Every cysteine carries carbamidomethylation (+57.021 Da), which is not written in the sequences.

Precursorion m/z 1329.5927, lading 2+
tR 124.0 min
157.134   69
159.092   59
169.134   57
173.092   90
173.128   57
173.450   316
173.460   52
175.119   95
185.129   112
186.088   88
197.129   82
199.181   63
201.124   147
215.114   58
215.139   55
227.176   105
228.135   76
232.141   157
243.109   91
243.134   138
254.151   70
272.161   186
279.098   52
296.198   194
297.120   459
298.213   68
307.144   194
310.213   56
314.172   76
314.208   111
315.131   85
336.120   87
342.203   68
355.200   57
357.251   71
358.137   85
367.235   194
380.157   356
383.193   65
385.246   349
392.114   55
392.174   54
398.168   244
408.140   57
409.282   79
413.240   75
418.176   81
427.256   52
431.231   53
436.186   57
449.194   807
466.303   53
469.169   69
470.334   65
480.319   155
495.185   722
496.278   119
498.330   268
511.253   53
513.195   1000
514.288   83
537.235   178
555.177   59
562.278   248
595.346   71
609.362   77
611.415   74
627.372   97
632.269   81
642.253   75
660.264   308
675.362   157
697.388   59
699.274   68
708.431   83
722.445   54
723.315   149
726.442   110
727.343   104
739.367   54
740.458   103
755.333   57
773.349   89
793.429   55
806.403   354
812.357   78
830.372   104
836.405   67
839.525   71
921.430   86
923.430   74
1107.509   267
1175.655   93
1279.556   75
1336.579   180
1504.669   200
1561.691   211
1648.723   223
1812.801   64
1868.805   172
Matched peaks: 159.092 is Imm-W; 175.119 is y1; 186.088 is b2; 199.181 is internal LI-CO; 215.114 is y2-NH3; 227.176 is internal LI; 232.141 is y2; 297.120 is b3-NH3; 392.174 is y3; 398.168 is b4-NH3; 449.194 is y4; 513.195 is b5-NH3; 562.278 is y5; 660.264 is b6-NH3; 675.362 is y6; 773.349 is b7-NH3; 806.403 is y7; 830.372 is b8-NH3; 921.430 is y8; 1107.509 is y9; 1279.556 is y11; 1336.579 is y12; 1504.669 is y14; 1561.691 is y15; 1648.723 is y16; 1868.805 is y18
Sequences that fit: {"QGQTDFIGYSGPAGGDWDMLIGCGR": "near certain"}
Molecular formula: C114H168N32O38S2
Theoretical neutral mass: 2657.1639 Da
Error: +2.6 ppm
Matched intensity: 43%
Protein: Glutaconate CoA-transferase subunit A (gctA, D5RC25)
Residues: 42-66
Protein's organism: Fusobacterium nucleatum
Precursor neutral mass: 2657.171 Da
Order not fixed by the main ion series: Q1-G2, Q3-I7, G8-Y9, P12-A13, G15-D16

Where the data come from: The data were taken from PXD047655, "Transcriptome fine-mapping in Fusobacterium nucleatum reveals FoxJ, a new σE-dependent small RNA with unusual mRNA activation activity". The material is from Fusobacterium nucleatum subsp. nucleatum ATCC 23726. Sample conditions: strain: ATCC 23726; material: cells; genome: NZ_CP028109.1. The digesting enzyme was trypsin. The fragmentation method was HCD, and the measurements were made on Orbitrap Fusion.